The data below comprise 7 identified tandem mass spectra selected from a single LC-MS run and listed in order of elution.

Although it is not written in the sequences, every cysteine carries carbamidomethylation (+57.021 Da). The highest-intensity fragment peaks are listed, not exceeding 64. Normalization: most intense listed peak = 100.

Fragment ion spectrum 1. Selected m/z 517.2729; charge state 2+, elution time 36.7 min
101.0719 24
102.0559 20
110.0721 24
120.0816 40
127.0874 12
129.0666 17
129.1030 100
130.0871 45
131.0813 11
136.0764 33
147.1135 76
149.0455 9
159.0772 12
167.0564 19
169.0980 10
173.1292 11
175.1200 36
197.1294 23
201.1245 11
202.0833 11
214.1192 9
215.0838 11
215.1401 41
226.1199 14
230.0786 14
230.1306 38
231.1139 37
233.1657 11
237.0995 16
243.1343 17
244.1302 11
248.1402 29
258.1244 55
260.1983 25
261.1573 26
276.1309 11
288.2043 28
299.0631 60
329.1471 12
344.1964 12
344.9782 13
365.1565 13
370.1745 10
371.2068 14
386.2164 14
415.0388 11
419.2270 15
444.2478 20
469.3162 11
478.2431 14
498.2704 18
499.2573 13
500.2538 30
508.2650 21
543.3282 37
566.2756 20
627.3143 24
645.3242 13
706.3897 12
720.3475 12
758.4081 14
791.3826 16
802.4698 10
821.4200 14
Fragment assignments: y1 = 147.11, y2 = 261.16, y4 = 419.23, y6 = 645.32, y7 = 758.41, y1-H2O = 129.10, y1-NH3 = 130.09, y2-NH3 = 244.13, y3-H2O = 344.20, y5-H2O = 498.27, y5-NH3 = 499.26, y6-H2O = 627.31, b2-H2O = 258.12, b3-H2O = 371.21, b4-H2O = 500.25, a1 = 101.07, a2 = 248.14, precursor-H2O²⁺ = 508.27, internal PGTN = 370.17, imm(E) = 102.06, imm(F) = 120.08
Ranked matches: {"QFIEPGTNK": "almost certain, 99%"}
Mods: none
Monoisotopic mass: 1032.5240 Da
Organism: Candida albicans
Precursor neutral mass: 1032.531 Da

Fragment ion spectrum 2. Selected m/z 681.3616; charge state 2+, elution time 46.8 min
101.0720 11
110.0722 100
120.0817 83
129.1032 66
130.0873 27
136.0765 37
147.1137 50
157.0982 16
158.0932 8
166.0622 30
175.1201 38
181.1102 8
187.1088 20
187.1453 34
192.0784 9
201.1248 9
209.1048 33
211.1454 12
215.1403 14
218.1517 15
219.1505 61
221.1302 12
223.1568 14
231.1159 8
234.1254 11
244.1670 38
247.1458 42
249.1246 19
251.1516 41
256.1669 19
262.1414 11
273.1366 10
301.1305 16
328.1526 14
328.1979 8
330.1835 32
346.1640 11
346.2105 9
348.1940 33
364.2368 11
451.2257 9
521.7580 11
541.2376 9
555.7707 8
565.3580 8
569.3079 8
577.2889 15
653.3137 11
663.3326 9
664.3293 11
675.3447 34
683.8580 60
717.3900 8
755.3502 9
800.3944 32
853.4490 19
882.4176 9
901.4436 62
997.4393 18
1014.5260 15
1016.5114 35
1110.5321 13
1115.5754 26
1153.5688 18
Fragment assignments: y1 = 147.11, y2 = 262.14, y5 = 569.31, y8 = 800.39, y9 = 901.44, y9²⁺ = 451.23, y10 = 1014.53, y11 = 1115.58, b2 = 247.15, b3 = 348.19, y1-H2O = 129.10, y1-NH3 = 130.09, b3-H2O = 330.18, a2 = 219.15, imm(H) = 110.07, imm(F) = 120.08
Ranked matches: {"VFTITGSSHAVDK": "almost certain, 99%"}
Mods: none
Monoisotopic mass: 1360.6987 Da
Organism: Candida albicans
Precursor neutral mass: 1360.709 Da
Another precursor seems to contribute: AHHYSLSEYVR, charge 2, m/z 681.34; its peaks: y1 = 175.12, b2 = 209.10, b3 = 346.16, y7 = 853.45, y8 = 1016.51, y9 = 1153.57

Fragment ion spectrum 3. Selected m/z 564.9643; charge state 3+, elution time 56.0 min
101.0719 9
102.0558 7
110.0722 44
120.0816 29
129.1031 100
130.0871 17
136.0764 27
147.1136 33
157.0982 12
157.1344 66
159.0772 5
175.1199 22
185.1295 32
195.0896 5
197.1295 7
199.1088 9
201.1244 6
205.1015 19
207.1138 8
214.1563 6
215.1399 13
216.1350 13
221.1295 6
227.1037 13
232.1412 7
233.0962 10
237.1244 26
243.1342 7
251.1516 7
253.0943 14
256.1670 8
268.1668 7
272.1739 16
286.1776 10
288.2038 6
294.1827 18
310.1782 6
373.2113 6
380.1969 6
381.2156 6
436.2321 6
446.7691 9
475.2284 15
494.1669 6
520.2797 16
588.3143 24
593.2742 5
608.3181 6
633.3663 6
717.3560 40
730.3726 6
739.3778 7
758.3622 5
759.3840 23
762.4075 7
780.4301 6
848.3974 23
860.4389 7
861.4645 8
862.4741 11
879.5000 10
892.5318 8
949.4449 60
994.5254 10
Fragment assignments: y1 = 147.11, y2 = 294.18, y4 = 520.28, y5 = 633.37, y6 = 762.41, y12²⁺ = 739.38, b2 = 216.14, y1-H2O = 129.10, y1-NH3 = 130.09, y12-H2O²⁺ = 730.37, b2-NH3 = 199.11, imm(E) = 102.06, imm(F) = 120.08
Ranked matches: {"SKIETDEKELPEFK": "highly likely, 90%"}
Mods: none
Monoisotopic mass: 1691.8618 Da
Organism: Candida albicans
Precursor neutral mass: 1691.871 Da

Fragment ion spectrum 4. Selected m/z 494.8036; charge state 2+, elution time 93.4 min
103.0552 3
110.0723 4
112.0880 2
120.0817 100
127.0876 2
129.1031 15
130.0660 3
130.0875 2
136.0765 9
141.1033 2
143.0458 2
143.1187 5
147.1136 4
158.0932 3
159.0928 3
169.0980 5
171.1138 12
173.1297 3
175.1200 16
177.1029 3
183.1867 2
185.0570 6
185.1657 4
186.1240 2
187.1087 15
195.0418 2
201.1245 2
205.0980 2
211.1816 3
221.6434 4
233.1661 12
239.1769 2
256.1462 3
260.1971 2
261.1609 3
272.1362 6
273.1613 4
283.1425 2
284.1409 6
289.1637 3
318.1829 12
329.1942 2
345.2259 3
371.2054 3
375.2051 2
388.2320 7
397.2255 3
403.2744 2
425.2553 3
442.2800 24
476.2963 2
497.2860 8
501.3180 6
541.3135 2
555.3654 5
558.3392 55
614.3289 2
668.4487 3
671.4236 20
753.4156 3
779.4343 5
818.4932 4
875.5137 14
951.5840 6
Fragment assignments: y1 = 175.12, y2 = 289.16, y3 = 388.23, y4 = 501.32, y5 = 558.34, y6 = 671.42, y7 = 818.49, y8 = 875.51, b2 = 171.11, b3 = 318.18, y1-NH3 = 158.09, y2-NH3 = 272.14, y3-NH3 = 371.21, y5-NH3 = 541.31, a2 = 143.12, internal GF-CO = 177.10, internal GF = 205.10, internal FI-CO = 233.17, internal FI = 261.16, internal GFIG = 375.21, imm(R-NH3) = 112.09, imm(F) = 120.08
Ranked matches: {"LGFIGIVNR": "almost certain, 99%"}
Mods: none
Monoisotopic mass: 987.5866 Da
Organism: Candida albicans
Precursor neutral mass: 987.593 Da

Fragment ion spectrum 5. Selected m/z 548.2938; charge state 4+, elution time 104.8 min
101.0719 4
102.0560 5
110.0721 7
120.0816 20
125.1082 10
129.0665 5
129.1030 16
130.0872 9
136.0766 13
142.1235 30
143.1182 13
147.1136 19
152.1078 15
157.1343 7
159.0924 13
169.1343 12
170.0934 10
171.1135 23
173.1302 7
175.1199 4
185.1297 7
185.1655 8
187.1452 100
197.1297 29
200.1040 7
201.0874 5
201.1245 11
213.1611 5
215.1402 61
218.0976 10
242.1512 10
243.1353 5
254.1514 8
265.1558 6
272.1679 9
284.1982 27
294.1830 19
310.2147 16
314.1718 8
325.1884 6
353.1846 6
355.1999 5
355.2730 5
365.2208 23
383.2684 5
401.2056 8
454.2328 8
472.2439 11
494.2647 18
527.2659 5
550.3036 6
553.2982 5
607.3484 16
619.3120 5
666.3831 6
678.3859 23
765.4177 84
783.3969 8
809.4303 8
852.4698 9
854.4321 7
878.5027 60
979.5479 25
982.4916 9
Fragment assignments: y1 = 147.11, y7 = 783.40, y8 = 854.43, y10 = 982.49, y11²⁺ = 527.27, b2 = 201.09, y1-H2O = 129.10, y1-NH3 = 130.09, y9-H2O²⁺ = 454.23, b4-H2O = 353.18, a1 = 102.06, imm(H) = 110.07, imm(F) = 120.08
Ranked matches: {"EAAVVGGAGLAGLAAGAAGTFGHHK": "highly likely, 90%"}
Mods: none
Monoisotopic mass: 2189.1341 Da
Organism: Candida albicans
Precursor neutral mass: 2189.146 Da
Another precursor seems to contribute: LTISAIEAFK, charge 2, m/z 546.82; its peaks: b2 = 215.14, y2 = 294.18, y3 = 365.22, y4 = 494.26, y5 = 607.35, y6 = 678.39, y7 = 765.42, y8 = 878.50, y9 = 979.55

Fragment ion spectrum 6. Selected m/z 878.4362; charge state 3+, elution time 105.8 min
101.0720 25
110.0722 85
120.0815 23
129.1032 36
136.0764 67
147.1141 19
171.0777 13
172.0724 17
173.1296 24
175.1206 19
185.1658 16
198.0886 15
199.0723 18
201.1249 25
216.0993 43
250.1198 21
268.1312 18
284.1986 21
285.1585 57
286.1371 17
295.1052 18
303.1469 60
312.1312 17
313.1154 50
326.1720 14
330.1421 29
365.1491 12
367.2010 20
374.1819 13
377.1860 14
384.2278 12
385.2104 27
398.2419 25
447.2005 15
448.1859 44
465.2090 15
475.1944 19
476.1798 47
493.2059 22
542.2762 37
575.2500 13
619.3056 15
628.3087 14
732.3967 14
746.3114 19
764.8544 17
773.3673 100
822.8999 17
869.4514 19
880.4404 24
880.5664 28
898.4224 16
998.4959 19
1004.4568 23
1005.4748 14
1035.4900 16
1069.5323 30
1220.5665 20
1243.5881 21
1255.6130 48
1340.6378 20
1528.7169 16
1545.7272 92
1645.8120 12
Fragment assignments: y2 = 303.15, y3 = 374.18, y5 = 542.28, y8 = 898.42, y9 = 1035.49, y12 = 1220.57, y15 = 1545.73, y15²⁺ = 773.37, y16²⁺ = 822.90, b2 = 216.10, b3 = 330.14, b4 = 493.21, y15-NH3 = 1528.72, y15-NH3²⁺ = 764.85, b2-H2O = 198.09, b2-NH3 = 199.07, b3-H2O = 312.13, b3-NH3 = 313.12, b4-H2O = 475.19, b4-NH3 = 476.18, b5-NH3 = 575.25, b7-NH3 = 746.31, a1 = 101.07, a4 = 465.21, internal NG = 172.07, internal GII = 284.20, internal NGI = 285.16, internal PLD = 326.17, internal SNY = 365.15, internal NYV = 377.19, internal VNGI = 384.23, internal NGII = 398.24, imm(H) = 110.07, imm(F) = 120.08, imm(Y) = 136.08
Ranked matches: {"QSNYVNGIIVPLDGGAHNNQPAAHF": "highly likely, 90%"}
Mods: none
Monoisotopic mass: 2632.2782 Da
Organism: Candida albicans
Precursor neutral mass: 2632.287 Da
Another precursor seems to contribute: SLTTVWAEHLSEEVR, charge 2, m/z 878.95; its peaks: y1 = 175.12, b2 = 201.12, y5 = 619.31, y6 = 732.40, y7 = 869.45, y8 = 998.50, y9 = 1069.53, y10 = 1255.61

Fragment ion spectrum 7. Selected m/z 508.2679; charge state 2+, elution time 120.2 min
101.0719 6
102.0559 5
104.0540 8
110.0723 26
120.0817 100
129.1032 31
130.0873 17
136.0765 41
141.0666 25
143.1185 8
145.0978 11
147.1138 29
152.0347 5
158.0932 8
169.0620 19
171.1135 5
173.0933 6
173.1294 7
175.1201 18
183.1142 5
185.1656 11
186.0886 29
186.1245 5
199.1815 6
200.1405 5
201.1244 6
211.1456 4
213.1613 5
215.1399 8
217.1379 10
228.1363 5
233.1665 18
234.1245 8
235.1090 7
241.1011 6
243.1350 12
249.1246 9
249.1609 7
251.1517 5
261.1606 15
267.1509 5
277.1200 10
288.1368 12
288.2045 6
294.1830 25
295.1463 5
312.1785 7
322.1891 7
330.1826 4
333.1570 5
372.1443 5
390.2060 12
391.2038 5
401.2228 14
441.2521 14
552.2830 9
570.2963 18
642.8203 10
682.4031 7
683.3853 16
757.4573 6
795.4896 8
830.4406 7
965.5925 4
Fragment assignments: y1 = 147.11, y2 = 294.18, y3 = 441.25, y4 = 570.30, y5 = 683.39, b2 = 186.09, b3 = 333.16, y1-H2O = 129.10, y1-NH3 = 130.09, y4-H2O = 552.28, b2-NH3 = 169.06, a2 = 158.09, internal FIE = 390.21, imm(E) = 102.06, imm(F) = 120.08
Ranked matches: {"ANFIEFFK": "almost certain, 99%"}
Mods: none
Monoisotopic mass: 1014.5175 Da
Organism: Candida albicans
Precursor neutral mass: 1014.521 Da

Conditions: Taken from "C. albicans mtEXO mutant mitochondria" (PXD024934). The sample analysed here came from Candida albicans. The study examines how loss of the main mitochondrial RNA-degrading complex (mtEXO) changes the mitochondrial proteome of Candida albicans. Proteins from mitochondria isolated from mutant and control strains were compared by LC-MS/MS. Sample conditions: material: isolated mitochondria; extract: FASP trypsin digest. Enzyme: trypsin. Spectra were acquired by HCD fragmentation; the instrument was LTQ Orbitrap Elite.